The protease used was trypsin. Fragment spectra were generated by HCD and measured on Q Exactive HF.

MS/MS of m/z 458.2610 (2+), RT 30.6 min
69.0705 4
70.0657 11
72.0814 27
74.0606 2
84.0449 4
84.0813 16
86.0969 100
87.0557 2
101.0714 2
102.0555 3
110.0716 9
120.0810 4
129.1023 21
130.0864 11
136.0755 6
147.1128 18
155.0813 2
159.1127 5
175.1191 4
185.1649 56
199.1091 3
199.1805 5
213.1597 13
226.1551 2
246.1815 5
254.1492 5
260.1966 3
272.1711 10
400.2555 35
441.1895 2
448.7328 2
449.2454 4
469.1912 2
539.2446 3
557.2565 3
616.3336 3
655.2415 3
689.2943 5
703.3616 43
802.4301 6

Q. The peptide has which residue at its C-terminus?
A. K, that is, lysine.

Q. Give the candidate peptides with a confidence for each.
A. IVSSEPGVK (almost certain, 99%)

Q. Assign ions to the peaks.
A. 147.1128 -> y1 | 246.1815 -> y2 | 400.2555 -> y4 | 616.3336 -> y6 | 703.3616 -> y7 | 802.4301 -> y8 | 213.1597 -> b2 | 129.1023 -> y1-H2O | 130.0864 -> y1-NH3 | 185.1649 -> a2 | 155.0813 -> int(PG) | 254.1492 -> int(PGV) | 70.0657 -> imm P | 72.0814 -> imm V | 84.0449 -> imm E-H2O | 84.0813 -> imm K-NH3 | 86.0969 -> imm L/I | 102.0555 -> imm E

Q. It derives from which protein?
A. Elongation factor P (efp, D8DU64), residues 134 to 142.